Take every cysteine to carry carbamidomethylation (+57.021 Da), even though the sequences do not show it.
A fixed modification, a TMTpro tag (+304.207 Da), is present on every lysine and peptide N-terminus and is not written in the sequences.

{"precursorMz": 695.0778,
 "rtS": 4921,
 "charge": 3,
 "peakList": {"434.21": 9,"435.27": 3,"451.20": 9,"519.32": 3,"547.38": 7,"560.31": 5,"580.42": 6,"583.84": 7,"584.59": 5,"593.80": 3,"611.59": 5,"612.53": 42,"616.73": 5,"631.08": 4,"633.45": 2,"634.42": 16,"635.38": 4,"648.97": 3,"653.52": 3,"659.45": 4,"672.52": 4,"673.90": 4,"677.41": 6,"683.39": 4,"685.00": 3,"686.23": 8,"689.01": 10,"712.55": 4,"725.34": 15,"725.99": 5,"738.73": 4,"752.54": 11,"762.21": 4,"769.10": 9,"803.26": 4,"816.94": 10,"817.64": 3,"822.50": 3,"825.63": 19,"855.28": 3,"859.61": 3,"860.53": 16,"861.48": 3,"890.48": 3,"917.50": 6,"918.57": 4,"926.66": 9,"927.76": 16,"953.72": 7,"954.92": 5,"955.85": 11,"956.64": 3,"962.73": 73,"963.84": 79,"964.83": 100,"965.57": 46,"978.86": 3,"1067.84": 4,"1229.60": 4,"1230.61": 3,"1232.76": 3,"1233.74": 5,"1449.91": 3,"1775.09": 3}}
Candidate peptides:
1) ELSPEGPGKEK (prob. 0.99)
Calculated monoisotopic mass: 2082.2143 Da
Cleavages seen: 6 of 10
From protein: Protein scribble homolog (SCRIB, Q14160)
Residues: 1230-1240
Protein's organism: Homo sapiens
Neutral mass: 2082.212 Da
Matched peaks: 580.42 is y2; 583.84 is y5++; 612.53 is y6++; 1449.91 is y8; 725.34 is y8++; 769.10 is y9++; 825.63 is y10++; 434.21 is b1; 547.38 is b2; 634.42 is b3; 860.53 is b5; 917.50 is b6; 752.54 is b9++; 519.32 is a2; 689.01 is parent-H2O+++; 435.27 is b1 M+1; 635.38 is b3 M+1; 861.48 is b5 M+1; 918.57 is b6 M+1

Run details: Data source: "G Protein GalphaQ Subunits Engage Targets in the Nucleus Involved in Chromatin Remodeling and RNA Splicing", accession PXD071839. The sample originates from Homo sapiens. Recorded for this sample: strain: HEK293A; material: cells; extract: streptavidin pulldown of biotinylated proteins; multiplexed conditions: Galphaq(Q209L)-TurboID, Galphaq(wild type)-TurboID, TurboID-CaaX control. enzyme=trypsin. Recorded with CID fragmentation (instrument: Orbitrap Fusion). Fragment tolerance: 0.5 m/z.